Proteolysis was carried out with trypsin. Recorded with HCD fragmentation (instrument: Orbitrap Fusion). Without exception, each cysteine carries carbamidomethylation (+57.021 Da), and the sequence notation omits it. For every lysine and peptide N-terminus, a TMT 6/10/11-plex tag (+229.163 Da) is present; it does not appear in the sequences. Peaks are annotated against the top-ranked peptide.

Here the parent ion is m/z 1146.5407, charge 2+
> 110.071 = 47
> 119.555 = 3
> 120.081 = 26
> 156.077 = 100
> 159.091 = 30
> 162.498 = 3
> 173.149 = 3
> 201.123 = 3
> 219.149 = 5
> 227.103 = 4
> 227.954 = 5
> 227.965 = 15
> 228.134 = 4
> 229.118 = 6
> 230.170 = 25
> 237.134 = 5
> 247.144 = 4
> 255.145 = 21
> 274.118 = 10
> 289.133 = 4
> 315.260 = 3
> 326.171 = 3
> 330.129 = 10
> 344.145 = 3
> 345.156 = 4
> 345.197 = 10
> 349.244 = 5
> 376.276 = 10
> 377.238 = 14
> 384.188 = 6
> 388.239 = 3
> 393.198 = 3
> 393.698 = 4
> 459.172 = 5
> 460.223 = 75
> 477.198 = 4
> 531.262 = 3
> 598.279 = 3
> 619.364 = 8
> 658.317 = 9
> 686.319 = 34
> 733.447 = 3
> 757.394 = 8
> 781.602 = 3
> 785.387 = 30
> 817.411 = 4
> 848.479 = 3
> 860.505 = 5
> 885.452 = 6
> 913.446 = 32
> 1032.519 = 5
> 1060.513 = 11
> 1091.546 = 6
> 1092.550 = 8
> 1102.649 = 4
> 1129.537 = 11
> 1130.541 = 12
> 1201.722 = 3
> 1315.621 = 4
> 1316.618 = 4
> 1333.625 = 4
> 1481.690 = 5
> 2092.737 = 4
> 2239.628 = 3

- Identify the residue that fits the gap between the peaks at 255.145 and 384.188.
  Measured gap 129.043 versus residue mass 129.043: a match to glutamate (E).

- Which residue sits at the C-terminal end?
  Histidine [H].

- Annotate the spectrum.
  156.077 y1, 460.223 b2, 110.071 immonium H, 686.319 b4, 913.446 b6, 159.091 immonium W, 785.387 b5, 120.081 immonium F, 230.170 cleaved tag, 255.145 y2, 1130.541 b8-H2O isotope, 1060.513 b7, 1129.537 b8-H2O, 345.197 b1, 274.118 int(SW), 330.129 int(VDD), 757.394 a5, 229.118 int(EV), 384.188 y3, 885.452 a6, 1032.519 a7, 237.134 y2-H2O, 219.149 int(FV-CO), 459.172 int(DDVE), 247.144 int(FV), 1333.625 b9, 477.198 int(FVDD), 1316.618 b9-H2O isotope, 228.134 int(VQ), 1315.621 b9-H2O, 227.103 int(PE), 326.171 int(PEV), 598.279 y5, 201.123 int(EV-CO), 344.145 int(DVE)

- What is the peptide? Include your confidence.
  {"DDPEVQFSWFVDDVEVH": "firm"}